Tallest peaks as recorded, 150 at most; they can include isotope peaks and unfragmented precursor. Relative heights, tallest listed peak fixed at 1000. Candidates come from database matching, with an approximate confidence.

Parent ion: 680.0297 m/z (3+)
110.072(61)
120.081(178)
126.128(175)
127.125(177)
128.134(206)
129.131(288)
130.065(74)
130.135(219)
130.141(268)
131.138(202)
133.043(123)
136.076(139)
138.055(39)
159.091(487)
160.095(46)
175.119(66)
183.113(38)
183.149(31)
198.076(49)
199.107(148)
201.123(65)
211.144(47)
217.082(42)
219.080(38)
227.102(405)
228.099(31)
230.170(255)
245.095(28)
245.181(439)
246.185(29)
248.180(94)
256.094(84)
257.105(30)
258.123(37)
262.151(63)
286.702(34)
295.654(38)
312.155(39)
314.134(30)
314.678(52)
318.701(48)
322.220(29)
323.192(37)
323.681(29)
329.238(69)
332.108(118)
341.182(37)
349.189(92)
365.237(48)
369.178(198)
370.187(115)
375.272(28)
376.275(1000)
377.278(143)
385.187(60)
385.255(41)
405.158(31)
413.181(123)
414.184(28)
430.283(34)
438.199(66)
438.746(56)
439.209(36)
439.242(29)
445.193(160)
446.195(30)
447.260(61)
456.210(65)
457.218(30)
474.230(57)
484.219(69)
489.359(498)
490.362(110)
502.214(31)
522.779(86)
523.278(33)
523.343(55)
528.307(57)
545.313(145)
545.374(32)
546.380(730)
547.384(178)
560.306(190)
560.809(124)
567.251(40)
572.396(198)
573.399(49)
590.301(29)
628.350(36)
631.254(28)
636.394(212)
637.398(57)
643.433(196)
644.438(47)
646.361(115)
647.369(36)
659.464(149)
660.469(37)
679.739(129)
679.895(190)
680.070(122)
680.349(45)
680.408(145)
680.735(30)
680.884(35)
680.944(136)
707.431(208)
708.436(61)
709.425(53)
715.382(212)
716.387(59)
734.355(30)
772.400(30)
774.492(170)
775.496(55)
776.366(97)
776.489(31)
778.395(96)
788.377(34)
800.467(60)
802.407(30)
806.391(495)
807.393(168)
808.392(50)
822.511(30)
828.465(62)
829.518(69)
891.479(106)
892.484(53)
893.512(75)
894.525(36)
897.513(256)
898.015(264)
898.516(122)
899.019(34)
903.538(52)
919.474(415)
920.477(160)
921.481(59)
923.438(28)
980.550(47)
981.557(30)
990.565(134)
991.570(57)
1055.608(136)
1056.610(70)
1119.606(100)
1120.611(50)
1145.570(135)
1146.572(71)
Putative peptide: (+229.16)-VTDTC(+57.02)IPEWAM(+15.99)LK(+229.16) - high, 99%
Mods: a TMT 6/10/11-plex tag on the N-terminus, carbamidomethylation on C5, oxidation on M11 and a TMT 6/10/11-plex tag on K13
Calculated mass: 2037.0681 Da
Intensity explained: 59%
Bond coverage: 11 of 12
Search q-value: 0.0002
Source protein: Deoxyhypusine synthase (DQK91_21460, A0A6P1ZAN3)
Protein positions: 111-123
Organism: Oceanidesulfovibrio marinus
Neutral mass: 2037.067 Da
Stretches of unproven order: P7-E8
Annotation:
376.275,y1
489.359,y2
245.181,y2++
636.394,y3
318.701,y3++
707.431,y4
893.512,y5
447.260,y5++
1119.606,y7
560.306,y7++
329.238,b1
430.283,b2
545.313,b3
646.361,b4
806.391,b5
919.474,b6
1145.570,b8
572.396,y3-CH4SO
286.702,y3-CH4SO++
643.433,y4-CH4SO
438.746,y5-NH3++
1055.608,y7-CH4SO
528.307,y7-CH4SO++
628.350,b4-H2O
788.377,b5-H2O
778.395,a5
891.479,a6
183.149,int(IP-CO)
199.107,int(PE-CO)
211.144,int(IP)
217.082,int(TD)
219.080,int(AM(+15.99))
227.102,int(PE)
258.123,int(WA)
405.158,int(WAM(+15.99))
413.181,int(PEW)
484.219,int(PEWA)
631.254,int(PEWAM(+15.99))
133.043,imm. C(cam)
159.091,imm. W
230.170,whole tag
126.128,tag reporter
127.125,tag reporter
128.134,tag reporter
129.131,tag reporter
130.135,tag reporter
130.141,tag reporter
131.138,tag reporter
160.095,imm. W isotope
377.278,y1 isotope
414.184,int(PEW) isotope
490.362,y2 isotope
560.809,y7++ isotope
573.399,y3-CH4SO isotope
637.398,y3 isotope
644.438,y4-CH4SO isotope
647.369,b4 isotope
708.436,y4 isotope
807.393,b5 isotope
808.392,b5 2nd isotope
892.484,a6 isotope
920.477,b6 isotope
921.481,b6 2nd isotope
1056.610,y7-CH4SO isotope
1120.611,y7 isotope
1146.572,b8 isotope

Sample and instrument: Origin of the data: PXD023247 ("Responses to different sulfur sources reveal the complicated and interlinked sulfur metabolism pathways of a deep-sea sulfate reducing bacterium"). Sample source (organism): Oceanidesulfovibrio marinus. The protease used was trypsin. Acquired on Q Exactive Plus with HCD.